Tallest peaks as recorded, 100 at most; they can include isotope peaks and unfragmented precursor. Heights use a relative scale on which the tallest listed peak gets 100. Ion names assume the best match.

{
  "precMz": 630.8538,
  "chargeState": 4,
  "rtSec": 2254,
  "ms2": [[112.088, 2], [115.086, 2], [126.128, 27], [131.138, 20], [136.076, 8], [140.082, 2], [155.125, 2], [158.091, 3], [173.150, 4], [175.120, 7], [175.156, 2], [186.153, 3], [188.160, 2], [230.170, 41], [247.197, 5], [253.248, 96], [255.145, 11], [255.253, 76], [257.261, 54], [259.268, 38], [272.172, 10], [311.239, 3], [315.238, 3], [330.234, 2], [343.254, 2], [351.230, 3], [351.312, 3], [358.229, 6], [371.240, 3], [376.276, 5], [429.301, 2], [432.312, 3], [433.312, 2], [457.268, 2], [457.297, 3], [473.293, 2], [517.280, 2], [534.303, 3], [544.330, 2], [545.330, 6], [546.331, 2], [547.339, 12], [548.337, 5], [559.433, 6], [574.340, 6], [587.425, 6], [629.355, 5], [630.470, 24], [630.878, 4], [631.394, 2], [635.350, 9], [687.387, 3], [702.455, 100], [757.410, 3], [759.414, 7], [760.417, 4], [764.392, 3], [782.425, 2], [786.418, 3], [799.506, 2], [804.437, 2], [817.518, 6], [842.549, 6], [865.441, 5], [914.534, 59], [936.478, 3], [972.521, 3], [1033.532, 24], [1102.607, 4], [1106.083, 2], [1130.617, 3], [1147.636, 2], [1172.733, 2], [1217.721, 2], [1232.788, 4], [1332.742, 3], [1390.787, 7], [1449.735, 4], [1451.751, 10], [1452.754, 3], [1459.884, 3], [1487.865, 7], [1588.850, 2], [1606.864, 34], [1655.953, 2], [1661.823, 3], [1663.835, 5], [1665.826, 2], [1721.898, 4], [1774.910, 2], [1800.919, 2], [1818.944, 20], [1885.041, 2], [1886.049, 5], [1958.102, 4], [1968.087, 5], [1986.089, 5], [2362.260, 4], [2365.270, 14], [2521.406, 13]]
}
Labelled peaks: y1 at 175.120 | y2 at 272.172 | y3 at 371.240 | y4 at 534.303 | y5 at 635.350 | y6 at 764.392 | y7 at 865.441 | y8 at 936.478 | y9 at 1033.532 | y10 at 1390.787 | y12 at 1606.864 | y13 at 1721.898 | y14 at 1818.944 | b1 at 587.425 | b2 at 702.455 | b3 at 799.506 | b4 at 914.534 | b6 at 1130.617 | b7 at 1487.865 | b9 at 1655.953 | b11 at 1886.049 | y1-NH3 at 158.091 | y2-NH3 at 255.145 | y4-NH3 at 517.280 | y10-NH3²⁺ at 687.387 | y12-H2O at 1588.850 | y14-H2O at 1800.919 | a1 at 559.433 | int(SEK[TMT6plex]) at 574.340 | int(PN[Deamidated]SEK[TMT6plex]) at 786.418 | imm. R-NH3 at 112.088 | imm. Y at 136.076 | whole tag at 230.170 | reporter ion at 126.128 | reporter ion at 131.138
Possible peptides:
  [TMT6plex]-K[TMT6plex]DPN[Deamidated]SEK[TMT6plex]PATETYVPR	99%
Chemical formula: C103[13C]12H185N24[15N]3O35 | Calculated monoisotopic mass: 2519.3840 Da | Mass error: +0.8 ppm | Share of listed intensity explained: 47% | Cleavages seen: 14 of 15 | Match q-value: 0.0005 | Residues the ladder does not order: S5-E6

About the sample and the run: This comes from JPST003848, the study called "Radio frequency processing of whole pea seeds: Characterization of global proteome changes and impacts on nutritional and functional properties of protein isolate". The analysed material came from Lathyrus oleraceus subsp. oleraceus. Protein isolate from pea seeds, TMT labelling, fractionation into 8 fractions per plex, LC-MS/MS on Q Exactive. Sample details: material: seed protein isolate. Digestion: trypsin. Run on Q Exactive.